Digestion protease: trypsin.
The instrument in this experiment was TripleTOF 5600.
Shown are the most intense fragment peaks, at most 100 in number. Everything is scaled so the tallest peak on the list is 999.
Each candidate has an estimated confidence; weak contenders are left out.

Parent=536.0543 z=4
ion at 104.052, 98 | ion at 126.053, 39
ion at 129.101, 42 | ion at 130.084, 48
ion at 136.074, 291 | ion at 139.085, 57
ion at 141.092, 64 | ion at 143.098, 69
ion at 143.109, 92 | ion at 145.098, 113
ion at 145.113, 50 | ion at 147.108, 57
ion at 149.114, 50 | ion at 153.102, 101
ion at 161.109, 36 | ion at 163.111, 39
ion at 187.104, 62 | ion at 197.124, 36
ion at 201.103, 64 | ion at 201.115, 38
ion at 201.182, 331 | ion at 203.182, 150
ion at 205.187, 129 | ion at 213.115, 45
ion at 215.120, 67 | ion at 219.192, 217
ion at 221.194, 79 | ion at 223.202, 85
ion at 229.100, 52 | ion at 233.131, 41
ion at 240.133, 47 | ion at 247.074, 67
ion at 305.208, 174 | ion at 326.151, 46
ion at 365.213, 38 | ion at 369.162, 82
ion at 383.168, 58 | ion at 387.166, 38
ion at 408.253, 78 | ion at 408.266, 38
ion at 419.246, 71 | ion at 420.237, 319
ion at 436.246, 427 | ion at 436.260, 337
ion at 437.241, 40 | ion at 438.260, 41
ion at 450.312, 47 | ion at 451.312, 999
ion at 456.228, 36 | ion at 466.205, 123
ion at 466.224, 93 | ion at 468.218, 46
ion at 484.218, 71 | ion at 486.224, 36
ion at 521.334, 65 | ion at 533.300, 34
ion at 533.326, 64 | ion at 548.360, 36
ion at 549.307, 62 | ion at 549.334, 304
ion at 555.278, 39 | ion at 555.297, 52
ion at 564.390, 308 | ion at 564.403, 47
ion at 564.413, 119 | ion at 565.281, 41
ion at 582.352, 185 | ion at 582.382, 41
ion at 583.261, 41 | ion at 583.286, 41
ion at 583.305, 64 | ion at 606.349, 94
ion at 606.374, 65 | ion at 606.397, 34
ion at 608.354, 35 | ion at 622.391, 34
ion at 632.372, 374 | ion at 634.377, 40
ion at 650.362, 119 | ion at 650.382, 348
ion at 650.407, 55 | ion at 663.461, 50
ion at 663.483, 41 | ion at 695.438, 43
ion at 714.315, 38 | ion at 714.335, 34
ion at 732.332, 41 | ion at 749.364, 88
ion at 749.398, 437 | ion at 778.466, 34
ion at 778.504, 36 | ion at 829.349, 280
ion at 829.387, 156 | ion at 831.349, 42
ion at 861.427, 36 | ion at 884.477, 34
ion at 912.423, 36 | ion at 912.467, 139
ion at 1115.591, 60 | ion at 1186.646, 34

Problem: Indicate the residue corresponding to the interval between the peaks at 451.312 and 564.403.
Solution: Subtraction gives 113.091, which matches the residue mass of leucine or isoleucine (L/I) (113.084).

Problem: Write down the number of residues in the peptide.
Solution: It contains 14 residues.

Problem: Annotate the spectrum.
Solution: 451.312 [y1 +K[iTRAQ8plex]], 564.403 [y2 +L], 663.461 [y3 +V], 778.504 [y4 +D], 436.260 [b1 +[iTRAQ8plex]-M], 549.334 [b2 +L], 650.382 [b3 +T], 632.372 [b3-H2O], 1115.591 [b8-H2O], 408.253 [a1], 521.334 [a2], 622.391 [a3], 326.151 [int. PPM], 387.166 [int. PMGT], 484.218 [int. PPMGT], 583.286 [int. PPMGTV], 104.052 [M immonium]

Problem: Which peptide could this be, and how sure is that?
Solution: {"[iTRAQ8plex]-MLTPPMGTVMDVLK[iTRAQ8plex]": "secure, 99%"}

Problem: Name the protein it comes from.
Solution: Transforming growth factor-beta-induced protein ig-h3 (TGFBI, A0ABI7XWC1), residues 497 to 510.

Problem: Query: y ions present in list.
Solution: y1, y2, y3 and y4.

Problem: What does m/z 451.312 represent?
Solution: m/z 451.312 is assigned as y1, that is, the last residue (K), charge 1+.

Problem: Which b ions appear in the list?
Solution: b1, b2 and b3.